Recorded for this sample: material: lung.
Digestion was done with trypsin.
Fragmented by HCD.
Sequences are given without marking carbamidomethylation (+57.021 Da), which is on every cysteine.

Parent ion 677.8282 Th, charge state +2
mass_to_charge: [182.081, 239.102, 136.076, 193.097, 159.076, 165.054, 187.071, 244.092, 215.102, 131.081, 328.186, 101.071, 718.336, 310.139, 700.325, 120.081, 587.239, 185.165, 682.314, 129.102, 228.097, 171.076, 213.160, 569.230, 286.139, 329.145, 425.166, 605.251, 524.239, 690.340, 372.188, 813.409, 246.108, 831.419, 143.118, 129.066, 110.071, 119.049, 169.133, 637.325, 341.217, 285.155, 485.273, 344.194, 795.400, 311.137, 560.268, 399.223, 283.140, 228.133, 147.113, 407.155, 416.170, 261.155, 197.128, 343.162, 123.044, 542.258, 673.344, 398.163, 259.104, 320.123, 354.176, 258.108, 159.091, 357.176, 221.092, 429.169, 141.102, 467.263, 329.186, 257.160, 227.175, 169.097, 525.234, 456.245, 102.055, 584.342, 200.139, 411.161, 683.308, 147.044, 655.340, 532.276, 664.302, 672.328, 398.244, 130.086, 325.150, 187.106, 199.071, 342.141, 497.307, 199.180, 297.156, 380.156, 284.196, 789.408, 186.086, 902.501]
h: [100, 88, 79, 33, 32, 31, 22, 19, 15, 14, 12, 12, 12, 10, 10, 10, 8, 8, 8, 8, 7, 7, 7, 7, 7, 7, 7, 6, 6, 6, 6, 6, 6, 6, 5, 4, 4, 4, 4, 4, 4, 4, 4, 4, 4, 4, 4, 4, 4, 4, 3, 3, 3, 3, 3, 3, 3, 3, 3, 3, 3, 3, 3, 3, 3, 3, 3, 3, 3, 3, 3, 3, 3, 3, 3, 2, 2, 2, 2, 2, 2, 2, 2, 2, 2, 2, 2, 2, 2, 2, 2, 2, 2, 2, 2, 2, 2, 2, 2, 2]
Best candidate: SASTSGGGILVDAGY (99%)
Formula: C57H91N15O23; Mass error: +0.5 ppm; Matched intensity: 69%; Backbone bonds with an ion: 9 of 14; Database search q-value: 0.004; Precursor neutral mass: 1353.642 Da; Termini: one end was not made by the enzyme; Order not fixed by the main ion series: S1-A2, T4-G8
Fragment annotation: {"internal-AG-CO": 101.071, "internal-AG": 129.066, "a2": 131.081, "immonium Y": 136.076, "b2": 159.076, "y1": 182.081, "internal-LV-CO": 185.165, "internal-DA": 187.071, "internal-VD-CO": 187.106, "internal-IL-CO": 199.180, "internal-LV": 213.160, "internal-VD": 215.102, "y2-H2O": 221.092, "internal-IL": 227.175, "b3-H2O": 228.097, "internal-GGI": 228.133, "y2": 239.102, "internal-DAG": 244.092, "b3": 246.108, "internal-SGGG": 259.104, "internal-GIL": 284.196, "internal-GGGI": 285.155, "internal-VDA": 286.139, "y3": 310.139, "internal-LVD": 328.186, "b4-H2O": 329.145, "internal-GGIL": 341.217, "internal-VDAG": 343.162, "internal-LVDA": 399.223, "y4-H2O": 407.155, "y4": 425.166, "y5": 524.239, "b8-H2O": 587.239, "b8": 605.251, "y6": 637.325, "a9": 690.340, "b9-H2O": 700.325, "b9": 718.336, "y8-H2O": 789.408, "b10-H2O": 813.409, "b10": 831.419}